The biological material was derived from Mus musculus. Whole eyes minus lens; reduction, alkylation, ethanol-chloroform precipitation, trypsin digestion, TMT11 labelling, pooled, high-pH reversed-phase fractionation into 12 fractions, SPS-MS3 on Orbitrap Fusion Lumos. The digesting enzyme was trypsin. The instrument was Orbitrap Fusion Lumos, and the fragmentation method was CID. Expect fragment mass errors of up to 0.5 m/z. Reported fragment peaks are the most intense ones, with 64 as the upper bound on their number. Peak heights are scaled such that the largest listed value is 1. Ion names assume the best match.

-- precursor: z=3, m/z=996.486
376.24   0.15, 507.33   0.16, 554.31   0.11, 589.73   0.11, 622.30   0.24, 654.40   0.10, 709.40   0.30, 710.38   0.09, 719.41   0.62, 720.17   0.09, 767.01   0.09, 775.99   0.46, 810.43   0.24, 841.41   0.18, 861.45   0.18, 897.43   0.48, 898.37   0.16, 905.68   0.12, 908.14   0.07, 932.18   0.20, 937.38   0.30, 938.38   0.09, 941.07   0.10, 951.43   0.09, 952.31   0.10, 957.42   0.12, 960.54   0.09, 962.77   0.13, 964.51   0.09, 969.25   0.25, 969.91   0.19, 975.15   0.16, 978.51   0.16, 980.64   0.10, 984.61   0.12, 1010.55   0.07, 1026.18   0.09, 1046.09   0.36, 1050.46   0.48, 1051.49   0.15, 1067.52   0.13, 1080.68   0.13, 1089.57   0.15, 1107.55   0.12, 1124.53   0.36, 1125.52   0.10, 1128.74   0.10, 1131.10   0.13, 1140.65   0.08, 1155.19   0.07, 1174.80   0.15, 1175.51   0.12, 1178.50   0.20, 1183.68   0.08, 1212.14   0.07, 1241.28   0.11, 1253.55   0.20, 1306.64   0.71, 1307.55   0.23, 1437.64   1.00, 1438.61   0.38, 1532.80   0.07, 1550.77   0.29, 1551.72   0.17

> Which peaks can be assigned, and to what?
376.24: y1
507.33: y2
622.30: y3
709.40: y4
810.43: y5
897.43: y6
1010.55: y7
1067.52: y8
1124.53: y9
1253.55: y10
1550.77: y13
775.99: y13^2
841.41: y14^2
905.68: y15^2
941.07: y16^2
969.91: y17^2
1026.18: y18^2
937.38: b7
1050.46: b8
1178.50: b10
1437.64: b12
719.41: b12^2
1046.09: b19^2
1183.68: b22^2
1241.28: b23^2
1532.80: y13-18
767.01: y13-18^2
980.64: b18-18^2
1080.68: b20-18^2
1131.10: b21-18^2
1089.57: b20^2 or b9-18
1107.55: b9 or y9-17
710.38: y4+i
898.37: y6+i
938.38: b7+i
1051.49: b8+i
1125.52: y9+i
1438.61: b12+i
1551.72: y13+i

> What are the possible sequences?
(tmt)-M(ox)EGGSTEIGAQMPSLEGGLSTSDMK(tmt)
Estimated confidence: near certain

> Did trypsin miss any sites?
None.

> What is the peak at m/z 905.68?
The peak at m/z 905.68 is y15^2: the last 15 residues (QMPSLEGGLSTSDMK), charge 2+.